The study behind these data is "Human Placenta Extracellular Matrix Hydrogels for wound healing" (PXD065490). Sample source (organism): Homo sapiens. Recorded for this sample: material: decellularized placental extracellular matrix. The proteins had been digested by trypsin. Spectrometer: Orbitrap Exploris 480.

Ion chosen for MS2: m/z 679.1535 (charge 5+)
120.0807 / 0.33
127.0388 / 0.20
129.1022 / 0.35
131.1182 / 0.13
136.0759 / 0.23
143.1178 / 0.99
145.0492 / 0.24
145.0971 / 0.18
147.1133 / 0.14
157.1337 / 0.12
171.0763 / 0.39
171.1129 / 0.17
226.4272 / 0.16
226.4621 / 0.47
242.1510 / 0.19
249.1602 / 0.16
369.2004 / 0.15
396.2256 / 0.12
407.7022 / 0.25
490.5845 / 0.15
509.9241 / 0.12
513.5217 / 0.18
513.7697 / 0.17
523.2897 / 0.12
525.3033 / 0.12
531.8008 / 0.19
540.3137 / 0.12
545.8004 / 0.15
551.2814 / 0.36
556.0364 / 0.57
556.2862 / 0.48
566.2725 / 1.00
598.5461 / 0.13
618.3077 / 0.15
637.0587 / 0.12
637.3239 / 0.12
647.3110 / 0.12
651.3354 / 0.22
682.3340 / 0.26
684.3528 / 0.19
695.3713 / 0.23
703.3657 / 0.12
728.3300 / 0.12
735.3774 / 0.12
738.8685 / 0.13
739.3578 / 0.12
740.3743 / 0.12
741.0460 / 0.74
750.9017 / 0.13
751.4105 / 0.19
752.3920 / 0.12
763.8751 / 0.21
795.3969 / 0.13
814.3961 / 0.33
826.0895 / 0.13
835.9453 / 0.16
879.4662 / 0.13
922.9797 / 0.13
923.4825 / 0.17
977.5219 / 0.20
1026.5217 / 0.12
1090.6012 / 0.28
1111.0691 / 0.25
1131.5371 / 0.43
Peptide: NHEEEVKGLQAQIASSGLTVEVDAPKSQDLAK (90%)
PTMs: none; Mass error: +1.3 ppm; Backbone bonds with an ion: 9 of 31; Source protein: Keratin, type I cytoskeletal 18 (KRT18, P05783); Observed mass: 3390.731 Da; Order not fixed by the main ion series: N1-A11, G17-L18, T19-E21, V22-A31
Ion assignments: 741.0460 b21+++; 129.1022 y1-H2O; 682.3340 b12++; 1111.0691 b21++; 923.4825 y18++ M+1; 835.9453 y16++; 618.3077 b11++; 147.1133 y1; 922.9797 y18++; 738.8685 b13++; 879.4662 y17++; 750.9017 y14++